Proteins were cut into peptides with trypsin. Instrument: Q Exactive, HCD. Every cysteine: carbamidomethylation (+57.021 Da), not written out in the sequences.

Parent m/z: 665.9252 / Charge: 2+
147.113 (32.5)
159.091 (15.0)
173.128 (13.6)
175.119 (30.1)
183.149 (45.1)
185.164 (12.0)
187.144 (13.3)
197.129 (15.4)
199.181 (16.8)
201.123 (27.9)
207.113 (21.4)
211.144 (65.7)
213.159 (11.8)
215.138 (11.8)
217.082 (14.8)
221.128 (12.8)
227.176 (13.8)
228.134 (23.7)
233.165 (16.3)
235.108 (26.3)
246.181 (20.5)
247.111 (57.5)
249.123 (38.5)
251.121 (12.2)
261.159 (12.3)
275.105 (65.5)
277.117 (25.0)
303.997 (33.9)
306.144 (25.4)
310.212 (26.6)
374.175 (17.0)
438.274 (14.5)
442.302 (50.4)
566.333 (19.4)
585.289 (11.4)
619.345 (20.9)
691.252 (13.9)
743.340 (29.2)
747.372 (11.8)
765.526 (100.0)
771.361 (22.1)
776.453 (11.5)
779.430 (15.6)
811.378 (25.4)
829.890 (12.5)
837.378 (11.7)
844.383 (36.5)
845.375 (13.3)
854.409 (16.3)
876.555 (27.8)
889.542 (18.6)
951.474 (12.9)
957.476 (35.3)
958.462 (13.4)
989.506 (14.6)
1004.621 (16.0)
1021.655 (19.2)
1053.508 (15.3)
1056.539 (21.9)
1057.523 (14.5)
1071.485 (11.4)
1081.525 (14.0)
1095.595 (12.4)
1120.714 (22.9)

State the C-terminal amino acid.
Lysine, symbol K.

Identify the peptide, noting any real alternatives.
PLVQQPILPVVK (very strong)

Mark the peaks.
y(1) (147.113); a(2) (183.149); b(2) (211.144); y(2) (246.181); b(3) (310.212); b(4) (438.274); y(4) (442.302); b(5) (566.333); y(7) (765.526); b(7) (776.453); y(8)-NH3 (876.555); b(8) (889.542); y(9)-NH3 (1004.621); y(9) (1021.655); y(10) (1120.714)

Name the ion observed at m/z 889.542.
m/z 889.542 is labelled b(8), which refers to the first 8 residues (PLVQQPIL), charge 1+.

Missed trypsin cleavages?
Missed cleavages: none.

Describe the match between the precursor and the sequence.
-1.9 ppm, based on a calculated m/z of 665.9265.